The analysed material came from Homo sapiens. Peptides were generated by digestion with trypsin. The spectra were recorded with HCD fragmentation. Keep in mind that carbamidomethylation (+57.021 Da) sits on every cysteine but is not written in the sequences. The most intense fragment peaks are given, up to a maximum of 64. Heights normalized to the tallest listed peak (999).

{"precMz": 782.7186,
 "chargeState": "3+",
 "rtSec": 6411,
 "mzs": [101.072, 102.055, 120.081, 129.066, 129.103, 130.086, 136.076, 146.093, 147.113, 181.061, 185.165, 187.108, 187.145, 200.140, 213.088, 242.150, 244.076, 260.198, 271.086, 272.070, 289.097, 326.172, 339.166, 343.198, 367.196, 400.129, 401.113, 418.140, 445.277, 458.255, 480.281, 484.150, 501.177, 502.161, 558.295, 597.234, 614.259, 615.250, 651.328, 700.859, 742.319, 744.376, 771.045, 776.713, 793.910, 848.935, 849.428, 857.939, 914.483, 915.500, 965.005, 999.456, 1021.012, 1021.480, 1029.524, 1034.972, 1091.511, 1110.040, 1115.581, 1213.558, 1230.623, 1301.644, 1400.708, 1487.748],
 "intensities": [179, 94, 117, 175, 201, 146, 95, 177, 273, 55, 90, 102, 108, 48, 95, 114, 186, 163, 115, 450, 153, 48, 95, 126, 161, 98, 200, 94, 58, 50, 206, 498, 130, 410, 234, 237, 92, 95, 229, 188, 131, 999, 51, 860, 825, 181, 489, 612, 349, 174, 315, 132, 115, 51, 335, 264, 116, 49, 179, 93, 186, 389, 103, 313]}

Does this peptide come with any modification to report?
Yes, it is modified: deamidation on Q3.

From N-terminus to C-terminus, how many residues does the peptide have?
The peptide has 21 residues.

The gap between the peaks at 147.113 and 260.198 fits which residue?
They sit 113.085 apart, and that matches leucine or isoleucine (L/I) (residue mass 113.084).

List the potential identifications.
1. QCQ(+0.98)TLQVSVADAEQRGENALK, probability 99%

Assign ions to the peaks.
ion	m/z
y1	147.113
y2	260.198
y4	445.277
y8	915.500
y8++	458.255
y10	1115.581
y10++	558.295
y12	1301.644
y12++	651.328
y13	1400.708
y13++	700.859
y14	1487.748
y14++	744.376
y15++	793.910
y16++	857.939
y17++	914.483
y18++	965.005
y19++	1029.524
b2	289.097
b3	418.140
y1-H2O	129.103
y1-NH3	130.086
y16-H2O++	848.935
y16-NH3++	849.428
y19-NH3++	1021.012
b2-H2O	271.086
b2-NH3	272.070
b3-H2O	400.129
b3-NH3	401.113
b4-H2O	501.177
b4-NH3	502.161
b5-H2O	614.259
b5-NH3	615.250
b6-H2O	742.319
b11-H2O	1213.558
b18-H2O++	999.456
b19-H2O++	1034.972
b20-H2O++	1091.511
a1	101.072
p-H2O+++	776.713
internal-VS	187.108
internal-LQ	242.150
internal-TLQ	343.198
imm(E)	102.055

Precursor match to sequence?
The calculated m/z comes out at 782.7167, for an error of +2.5 ppm.

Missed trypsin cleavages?
1, namely after R15.

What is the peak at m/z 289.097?
m/z: 289.097 | Ion: b2 | Description: the first 2 residues (QC), charge 1+